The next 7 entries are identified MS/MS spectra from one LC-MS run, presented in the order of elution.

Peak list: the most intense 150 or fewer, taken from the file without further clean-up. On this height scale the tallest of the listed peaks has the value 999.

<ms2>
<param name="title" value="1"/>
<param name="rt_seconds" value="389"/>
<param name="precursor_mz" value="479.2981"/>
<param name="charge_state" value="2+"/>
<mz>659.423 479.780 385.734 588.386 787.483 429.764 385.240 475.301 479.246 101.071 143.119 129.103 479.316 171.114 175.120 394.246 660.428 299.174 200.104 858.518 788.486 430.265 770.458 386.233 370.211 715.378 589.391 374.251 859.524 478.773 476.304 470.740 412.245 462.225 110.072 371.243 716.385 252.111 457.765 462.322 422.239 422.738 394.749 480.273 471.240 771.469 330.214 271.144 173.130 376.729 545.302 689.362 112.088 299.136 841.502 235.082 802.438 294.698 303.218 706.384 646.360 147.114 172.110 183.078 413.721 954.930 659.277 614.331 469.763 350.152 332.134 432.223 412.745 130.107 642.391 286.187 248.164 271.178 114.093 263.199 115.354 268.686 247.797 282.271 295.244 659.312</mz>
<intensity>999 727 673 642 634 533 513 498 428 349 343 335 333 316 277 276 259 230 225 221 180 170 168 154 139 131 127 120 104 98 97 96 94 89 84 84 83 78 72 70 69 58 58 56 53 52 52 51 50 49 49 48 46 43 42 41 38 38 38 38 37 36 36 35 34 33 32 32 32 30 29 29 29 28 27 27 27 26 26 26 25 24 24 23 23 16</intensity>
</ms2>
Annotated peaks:
| m/z | ion |
|---|---|
| 175.120 | y1 +R |
| 303.218 | y2 +K |
| 374.251 | y3 +A |
| 475.301 | y4 +T |
| 588.386 | y5 +L |
| 294.698 | y5^2 |
| 659.423 | y6 +A |
| 330.214 | y6^2 |
| 787.483 | y7 +Q |
| 394.246 | y7^2 |
| 858.518 | y8 +A |
| 429.764 | y8^2 |
| 171.114 | b2 +VA |
| 299.174 | b3 +Q |
| 370.211 | b4 +A |
| 286.187 | y2-NH3 |
| 642.391 | y6-NH3 |
| 770.458 | y7-NH3 |
| 385.240 | y7-H2O^2 |
| 385.734 | y7-NH3^2 |
| 841.502 | y8-NH3 |
| 143.119 | a2 |
| 271.178 | a3 |
| 172.110 | AQ-CO internal |
| 200.104 | AQ internal |
| 271.144 | AQA internal |
| 101.071 | immonium Q |
| 112.088 | immonium R-NH3 |
| 386.233 | y7-NH3^2 13C |
| 394.749 | y7^2 13C |
| 430.265 | y8^2 13C |
| 476.304 | y4 13C |
| 589.391 | y5 13C |
| 660.428 | y6 13C |
| 788.486 | y7 13C |
| 859.524 | y8 13C |
Rank 1: VAQALTAKR
Assignment confidence: confident, 99%
Error: +5.1 ppm
Intensity explained: 68%

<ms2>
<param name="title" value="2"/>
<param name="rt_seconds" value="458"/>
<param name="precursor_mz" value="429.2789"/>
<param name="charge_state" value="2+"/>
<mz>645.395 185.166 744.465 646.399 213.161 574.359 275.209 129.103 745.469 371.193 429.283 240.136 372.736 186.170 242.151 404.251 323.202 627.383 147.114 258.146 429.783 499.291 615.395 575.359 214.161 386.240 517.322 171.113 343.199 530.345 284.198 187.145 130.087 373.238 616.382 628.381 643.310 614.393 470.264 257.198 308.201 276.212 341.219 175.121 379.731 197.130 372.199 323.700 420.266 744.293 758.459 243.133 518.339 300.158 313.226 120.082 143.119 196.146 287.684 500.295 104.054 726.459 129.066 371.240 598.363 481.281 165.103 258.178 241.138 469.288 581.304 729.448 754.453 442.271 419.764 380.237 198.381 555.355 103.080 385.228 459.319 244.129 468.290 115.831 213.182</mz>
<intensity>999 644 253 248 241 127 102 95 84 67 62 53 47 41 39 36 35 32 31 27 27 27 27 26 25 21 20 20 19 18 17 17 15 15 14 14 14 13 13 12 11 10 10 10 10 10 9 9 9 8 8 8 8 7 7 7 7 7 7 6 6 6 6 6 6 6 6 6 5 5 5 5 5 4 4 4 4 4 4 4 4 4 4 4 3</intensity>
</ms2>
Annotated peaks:
| m/z | ion |
|---|---|
| 147.114 | y1 +K |
| 275.209 | y2 +K |
| 404.251 | y3 +E |
| 574.359 | y5 +GL |
| 287.684 | y5^2 |
| 645.395 | y6 +A |
| 323.202 | y6^2 |
| 744.465 | y7 +V |
| 372.736 | y7^2 |
| 213.161 | b2 +IV |
| 284.198 | b3 +A |
| 341.219 | b4 +G |
| 129.103 | y1-H2O |
| 130.087 | y1-NH3 |
| 257.198 | y2-H2O |
| 386.240 | y3-H2O |
| 627.383 | y6-H2O |
| 726.459 | y7-H2O |
| 185.166 | a2 |
| 313.226 | a4 |
| 129.066 | AG internal |
| 143.119 | VA-CO internal |
| 171.113 | VA internal |
| 240.136 | EK-H2O internal |
| 242.151 | AGL internal |
| 243.133 | LE internal |
| 258.146 | EK internal |
| 300.158 | GLE internal |
| 371.193 | AGLE internal |
| 186.170 | a2 13C |
| 241.138 | EK-H2O internal 13C |
| 276.212 | y2 13C |
| 323.700 | y6^2 13C |
| 372.199 | AGLE internal 13C |
| 373.238 | y7^2 13C |
| 575.359 | y5 13C |
| 628.381 | y6-H2O 13C |
| 646.399 | y6 13C |
| 745.469 | y7 13C |
Rank 1: IVAGLEKK
Assignment confidence: confident, 99%
Error: +5.9 ppm
Intensity explained: 87%

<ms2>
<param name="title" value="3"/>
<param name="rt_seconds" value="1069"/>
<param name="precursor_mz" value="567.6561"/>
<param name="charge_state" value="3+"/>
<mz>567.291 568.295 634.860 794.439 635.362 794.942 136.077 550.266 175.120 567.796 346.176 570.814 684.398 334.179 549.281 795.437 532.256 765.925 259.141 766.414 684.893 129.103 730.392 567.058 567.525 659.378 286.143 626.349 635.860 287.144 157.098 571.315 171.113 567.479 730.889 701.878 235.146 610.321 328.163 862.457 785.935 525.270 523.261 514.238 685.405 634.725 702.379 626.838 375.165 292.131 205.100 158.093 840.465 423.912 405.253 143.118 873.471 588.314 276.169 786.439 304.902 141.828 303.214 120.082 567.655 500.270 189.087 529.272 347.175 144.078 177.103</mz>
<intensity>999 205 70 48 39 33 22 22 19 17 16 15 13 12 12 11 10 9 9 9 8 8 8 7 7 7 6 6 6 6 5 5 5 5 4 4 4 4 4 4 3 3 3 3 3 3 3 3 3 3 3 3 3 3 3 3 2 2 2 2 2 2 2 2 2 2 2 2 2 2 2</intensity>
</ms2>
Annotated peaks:
| m/z | ion |
|---|---|
| 303.214 | y2 +RK |
| 659.378 | y6 |
| 634.860 | y11^2 |
| 684.398 | y12^2 +V |
| 765.925 | y13^2 +Y |
| 794.439 | y14^2 +G |
| 171.113 | b2 +IG |
| 334.179 | b3 +Y |
| 129.103 | y1-H2O |
| 785.935 | y14-NH3^2 |
| 626.349 | b12-H2O^2 |
| 626.838 | b12-NH3^2 |
| 143.118 | a2 |
| 567.655 | precursor^3 |
| 157.098 | GV internal |
| 286.143 | LDG internal |
| 136.077 | immonium Y |
| 635.362 | y11^2 13C |
| 635.860 | y11^2 13C2 |
| 786.439 | y14-NH3^2 13C |
| 794.942 | y14^2 13C |
| 795.437 | y14^2 13C2 |
Rank 1: IGYVPQRLDGVAERK
Assignment confidence: fairly confident, 90%
Error: +5.6 ppm
Intensity explained: 18%

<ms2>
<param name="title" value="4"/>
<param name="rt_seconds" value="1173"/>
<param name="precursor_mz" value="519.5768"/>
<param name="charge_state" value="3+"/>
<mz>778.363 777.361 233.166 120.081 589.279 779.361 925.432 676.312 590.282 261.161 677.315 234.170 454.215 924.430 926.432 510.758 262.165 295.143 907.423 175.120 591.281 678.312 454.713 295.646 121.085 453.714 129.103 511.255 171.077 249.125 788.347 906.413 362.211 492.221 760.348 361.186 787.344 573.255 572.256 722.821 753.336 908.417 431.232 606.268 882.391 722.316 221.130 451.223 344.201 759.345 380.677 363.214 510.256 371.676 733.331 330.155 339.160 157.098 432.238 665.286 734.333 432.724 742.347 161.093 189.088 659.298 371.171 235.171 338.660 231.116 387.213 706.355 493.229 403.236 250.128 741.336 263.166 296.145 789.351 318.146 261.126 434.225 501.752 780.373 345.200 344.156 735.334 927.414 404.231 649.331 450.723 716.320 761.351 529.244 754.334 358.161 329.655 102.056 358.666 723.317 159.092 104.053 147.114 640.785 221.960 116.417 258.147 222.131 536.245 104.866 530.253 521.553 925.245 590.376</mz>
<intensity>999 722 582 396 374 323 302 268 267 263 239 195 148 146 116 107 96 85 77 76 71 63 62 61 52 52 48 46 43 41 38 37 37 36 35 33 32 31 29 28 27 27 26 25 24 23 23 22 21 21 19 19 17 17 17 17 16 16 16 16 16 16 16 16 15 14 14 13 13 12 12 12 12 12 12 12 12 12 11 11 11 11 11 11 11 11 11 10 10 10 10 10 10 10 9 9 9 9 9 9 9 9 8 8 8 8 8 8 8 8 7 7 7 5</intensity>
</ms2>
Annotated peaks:
| m/z | ion |
|---|---|
| 147.114 | y1 +K |
| 536.245 | y4 +EME |
| 665.286 | y5 +E |
| 640.785 | y10^2 |
| 722.316 | y11^2 +Y |
| 649.331 | b5 |
| 706.355 | b6 +G |
| 129.103 | y1-H2O |
| 258.147 | y2-H2O |
| 102.056 | immonium E |
| 104.053 | immonium M |
| 159.092 | immonium W |
| 722.821 | y11^2 13C |
| 723.317 | y11^2 13C2 |
Rank 1: LYRSEGWEEMEK
Assignment confidence: fairly confident, 90%
Error: +7.0 ppm
Intensity explained: 3%
Probably mixed in: IFTSPMGER (2+), giving y1 175.120, b2 261.161, y3 361.186, y4 492.221, y5 589.279, y6 676.312, y7 777.361, y8 924.430

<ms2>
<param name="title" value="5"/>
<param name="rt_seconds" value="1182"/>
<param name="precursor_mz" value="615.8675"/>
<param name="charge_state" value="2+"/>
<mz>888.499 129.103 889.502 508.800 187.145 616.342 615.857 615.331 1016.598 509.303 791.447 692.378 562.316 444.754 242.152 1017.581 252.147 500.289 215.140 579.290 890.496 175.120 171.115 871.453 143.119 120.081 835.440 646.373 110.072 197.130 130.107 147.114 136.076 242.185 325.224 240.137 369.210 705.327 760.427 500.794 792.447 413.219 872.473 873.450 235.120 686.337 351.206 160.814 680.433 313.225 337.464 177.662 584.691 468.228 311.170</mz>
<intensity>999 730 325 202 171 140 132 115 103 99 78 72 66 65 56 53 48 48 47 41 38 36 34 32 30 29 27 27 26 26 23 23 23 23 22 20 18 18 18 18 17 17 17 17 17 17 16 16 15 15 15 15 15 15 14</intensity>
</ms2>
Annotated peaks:
| m/z | ion |
|---|---|
| 175.120 | y1 +R |
| 579.290 | y4 +FQE |
| 692.378 | y5 +I |
| 791.447 | y6 +V |
| 888.499 | y7 +P |
| 444.754 | y7^2 |
| 1016.598 | y8 +K |
| 508.800 | y8^2 |
| 215.140 | b2 +TI |
| 500.289 | y8-NH3^2 |
| 197.130 | b2-H2O |
| 325.224 | b3-H2O |
| 187.145 | a2 |
| 120.081 | immonium F |
| 500.794 | y8-NH3^2 13C |
| 509.303 | y8^2 13C |
| 792.447 | y6 13C |
| 889.502 | y7 13C |
Rank 1: TIKPVIFQER
Assignment confidence: confident, 99%
Error: +5.9 ppm
Intensity explained: 55%

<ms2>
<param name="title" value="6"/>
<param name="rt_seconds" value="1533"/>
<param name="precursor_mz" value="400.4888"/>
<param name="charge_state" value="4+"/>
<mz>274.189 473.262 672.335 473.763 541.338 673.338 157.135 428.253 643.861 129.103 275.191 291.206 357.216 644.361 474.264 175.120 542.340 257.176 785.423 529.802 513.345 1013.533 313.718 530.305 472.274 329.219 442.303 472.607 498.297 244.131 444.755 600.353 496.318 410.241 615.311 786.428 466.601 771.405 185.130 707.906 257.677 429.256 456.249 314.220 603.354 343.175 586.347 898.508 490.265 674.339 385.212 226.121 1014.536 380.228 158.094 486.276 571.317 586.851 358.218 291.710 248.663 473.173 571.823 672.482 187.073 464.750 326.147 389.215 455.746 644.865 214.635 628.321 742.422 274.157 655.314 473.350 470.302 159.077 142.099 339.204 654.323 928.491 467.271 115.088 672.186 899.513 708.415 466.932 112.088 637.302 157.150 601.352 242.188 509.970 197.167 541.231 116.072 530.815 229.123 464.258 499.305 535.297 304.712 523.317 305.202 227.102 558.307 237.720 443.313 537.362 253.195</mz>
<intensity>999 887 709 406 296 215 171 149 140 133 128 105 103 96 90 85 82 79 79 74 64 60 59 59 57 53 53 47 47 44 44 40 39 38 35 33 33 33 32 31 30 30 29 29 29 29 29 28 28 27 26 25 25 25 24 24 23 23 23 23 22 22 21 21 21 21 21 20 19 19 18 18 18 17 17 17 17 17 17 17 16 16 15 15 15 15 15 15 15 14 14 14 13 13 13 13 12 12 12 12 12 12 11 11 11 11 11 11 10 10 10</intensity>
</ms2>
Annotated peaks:
| m/z | ion |
|---|---|
| 175.120 | y1 +R |
| 274.189 | y2 +V |
| 389.215 | y3 +D |
| 490.265 | y4 +T |
| 603.354 | y5 +I |
| 380.228 | y6^2 +R |
| 444.755 | y7^2 +E |
| 473.262 | y8^2 +G |
| 529.802 | y9^2 +L |
| 586.347 | y10^2 +L |
| 643.861 | y11^2 +D |
| 707.906 | y12^2 +K |
| 472.274 | y12^3 |
| 509.970 | y13^3 +I |
| 185.130 | b2 +AI |
| 428.253 | b4 +KD |
| 541.338 | b5 +L |
| 158.094 | y1-NH3 |
| 742.422 | y6-NH3 |
| 928.491 | y8-NH3 |
| 464.258 | y8-H2O^2 |
| 464.750 | y8-NH3^2 |
| 410.241 | b4-H2O |
| 157.135 | a2 |
| 513.345 | a5 |
| 159.077 | GE-CO internal |
| 187.073 | GE internal |
| 242.188 | IK internal |
| 244.131 | KD internal |
| 343.175 | GER internal |
| 357.216 | IKD internal |
| 470.302 | IKDL internal |
| 112.088 | immonium R-NH3 |
| 275.191 | y2 13C |
| 358.218 | IKD internal 13C |
| 429.256 | b4 13C |
| 472.607 | y12^3 13C |
| 473.763 | y8^2 13C |
| 474.264 | y8^2 13C2 |
| 530.305 | y9^2 13C |
| 542.340 | b5 13C |
| 586.851 | y10^2 13C |
| 644.361 | y11^2 13C |
| 644.865 | y11^2 13C2 |
Rank 1: AIKDLLGERITDVR
Assignment confidence: confident, 99%
Error: +6.8 ppm
Intensity explained: 63%

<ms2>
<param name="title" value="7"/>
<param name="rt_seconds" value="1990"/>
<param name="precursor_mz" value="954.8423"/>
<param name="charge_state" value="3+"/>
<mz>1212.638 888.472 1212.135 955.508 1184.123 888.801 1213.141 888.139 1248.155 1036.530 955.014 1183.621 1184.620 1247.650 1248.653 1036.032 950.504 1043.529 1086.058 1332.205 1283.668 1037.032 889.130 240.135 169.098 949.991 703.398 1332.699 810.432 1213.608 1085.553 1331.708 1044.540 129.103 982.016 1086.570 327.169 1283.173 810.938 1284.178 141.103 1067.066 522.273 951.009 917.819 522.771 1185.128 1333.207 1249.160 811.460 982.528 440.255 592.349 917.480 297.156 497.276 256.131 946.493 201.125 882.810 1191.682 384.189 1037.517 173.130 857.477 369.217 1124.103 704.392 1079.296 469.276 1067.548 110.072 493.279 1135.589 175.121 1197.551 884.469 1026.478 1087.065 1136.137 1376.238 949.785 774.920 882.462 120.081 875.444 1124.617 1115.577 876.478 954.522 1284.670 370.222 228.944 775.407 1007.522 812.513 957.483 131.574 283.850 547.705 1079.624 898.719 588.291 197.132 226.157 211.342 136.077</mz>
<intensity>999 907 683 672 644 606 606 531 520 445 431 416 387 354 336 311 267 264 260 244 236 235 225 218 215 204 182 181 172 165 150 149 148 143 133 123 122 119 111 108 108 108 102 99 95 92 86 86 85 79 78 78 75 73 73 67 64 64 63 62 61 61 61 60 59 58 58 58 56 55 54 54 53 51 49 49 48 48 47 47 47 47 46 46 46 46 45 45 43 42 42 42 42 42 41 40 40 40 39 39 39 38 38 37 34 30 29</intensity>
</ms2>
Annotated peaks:
| m/z | ion |
|---|---|
| 175.121 | y1 +R |
| 703.398 | y6 |
| 875.444 | y8 +GD |
| 1043.529 | y10 +PA |
| 522.273 | y10^2 |
| 949.991 | y18^2 |
| 1007.522 | y19^2 +D |
| 1036.032 | y20^2 +G |
| 1085.553 | y21^2 +V |
| 1183.621 | y23^2 +PV |
| 1212.135 | y24^2 +G |
| 1247.650 | y25^2 +A |
| 1283.173 | y26^2 +A |
| 1331.708 | y27^2 +P |
| 888.139 | y27^3 |
| 201.125 | b2 +IS |
| 369.217 | b4 +PA |
| 440.255 | b5 +A |
| 497.276 | b6 +G |
| 946.493 | b11-H2O |
| 950.504 | b20-NH3^2 |
| 1135.589 | b25-H2O^2 |
| 173.130 | a2 |
| 141.103 | PA-CO internal |
| 169.098 | PA internal |
| 197.132 | PV internal |
| 240.135 | PAA internal |
| 256.131 | SPA internal |
| 297.156 | PAAG internal |
| 327.169 | SPAA internal |
| 493.279 | PAAGPV internal |
| 120.081 | immonium F |
| 522.771 | y10^2 13C |
| 888.472 | y27^3 13C |
| 888.801 | y27^3 13C2 |
| 889.130 | y27^3 13C3 |
| 951.009 | b20-NH3^2 13C |
| 1036.530 | y20^2 13C |
| 1037.032 | y20^2 13C2 |
| 1044.540 | y10 13C |
| 1086.058 | y21^2 13C |
| 1184.123 | y23^2 13C |
| 1184.620 | y23^2 13C2 |
| 1185.128 | y23^2 13C3 |
| 1212.638 | y24^2 13C |
| 1213.141 | y24^2 13C2 |
| 1248.155 | y25^2 13C |
| 1248.653 | y25^2 13C2 |
| 1249.160 | y25^2 13C3 |
| 1283.668 | y26^2 13C |
| 1284.178 | y26^2 13C2 |
| 1284.670 | y26^2 13C3 |
| 1332.205 | y27^2 13C |
| 1332.699 | y27^2 13C2 |
| 1333.207 | y27^2 13C3 |
Rank 1: ISPAAGPVVGDGERPVFVAPAGDGAWTLR
Assignment confidence: fairly confident, 90%
Error: +7.9 ppm
Intensity explained: 75%

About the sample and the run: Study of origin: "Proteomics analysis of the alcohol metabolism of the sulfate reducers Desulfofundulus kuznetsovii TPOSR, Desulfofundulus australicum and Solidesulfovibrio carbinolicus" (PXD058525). Sample details: material: cells; genotype: wild type; treatment: electron donor: ethanol; dose: 20 mM; medium: sulfate basal medium with cobalt and vitamin B12; time: mid-exponential phase. The proteins had been digested by trypsin. Peptides were fragmented with HCD and the spectra were recorded on Orbitrap Exploris 480.